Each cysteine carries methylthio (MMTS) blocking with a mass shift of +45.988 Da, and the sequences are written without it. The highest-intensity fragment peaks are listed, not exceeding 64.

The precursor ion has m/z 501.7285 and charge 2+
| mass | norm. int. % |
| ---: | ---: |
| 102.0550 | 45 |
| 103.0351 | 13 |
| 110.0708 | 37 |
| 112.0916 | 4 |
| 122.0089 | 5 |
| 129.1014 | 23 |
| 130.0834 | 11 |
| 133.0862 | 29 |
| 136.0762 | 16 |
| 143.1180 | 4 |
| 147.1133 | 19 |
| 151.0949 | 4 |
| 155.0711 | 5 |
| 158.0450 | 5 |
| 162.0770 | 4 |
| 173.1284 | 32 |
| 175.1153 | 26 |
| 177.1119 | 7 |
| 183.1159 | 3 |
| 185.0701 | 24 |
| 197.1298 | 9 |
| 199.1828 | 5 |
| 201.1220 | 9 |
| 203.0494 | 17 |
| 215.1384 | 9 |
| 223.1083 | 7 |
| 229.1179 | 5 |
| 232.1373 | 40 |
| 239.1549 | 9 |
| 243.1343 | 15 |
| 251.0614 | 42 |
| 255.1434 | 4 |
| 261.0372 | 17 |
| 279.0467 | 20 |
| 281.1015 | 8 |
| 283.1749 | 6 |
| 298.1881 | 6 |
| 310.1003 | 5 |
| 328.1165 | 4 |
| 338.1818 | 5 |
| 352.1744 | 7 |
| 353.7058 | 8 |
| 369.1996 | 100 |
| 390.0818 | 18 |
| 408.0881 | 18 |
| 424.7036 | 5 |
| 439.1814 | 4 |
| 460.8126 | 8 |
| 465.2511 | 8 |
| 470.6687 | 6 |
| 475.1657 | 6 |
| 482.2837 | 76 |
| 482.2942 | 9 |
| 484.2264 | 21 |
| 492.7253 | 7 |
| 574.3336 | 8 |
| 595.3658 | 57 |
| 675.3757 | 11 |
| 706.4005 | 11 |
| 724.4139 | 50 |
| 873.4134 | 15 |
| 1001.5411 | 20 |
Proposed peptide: ECELIHGR
Est. probability: 99%
PTMs: only the fixed ones; Molecular formula: C40H67N13O13S2; Monoisotopic mass: 1001.4423 Da; Intensity explained: 55%; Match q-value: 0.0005; Order taken from the database: G7-R8
Assigned peaks:
m/z 102.0550: a1
m/z 110.0708: immonium H
m/z 215.1384: int. EL-CO
m/z 232.1373: y2
m/z 243.1343: int. EL
m/z 261.0372: b2-H2O
m/z 279.0467: b2
m/z 298.1881: y5 2+
m/z 352.1744: y3-NH3
m/z 353.7058: y6-H2O 2+
m/z 369.1996: y3
m/z 390.0818: b3-H2O
m/z 408.0881: b3
m/z 465.2511: y4-NH3
m/z 482.2837: y4
m/z 492.7253: parent-H2O 2+
m/z 595.3658: y5
m/z 706.4005: y6-H2O
m/z 724.4139: y6
m/z 873.4134: y7

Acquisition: Sample source (organism): Arabidopsis thaliana. Sample conditions: extract: anti-GFP immunoprecipitation. Digested with trypsin. Recorded on Orbitrap Exploris 480.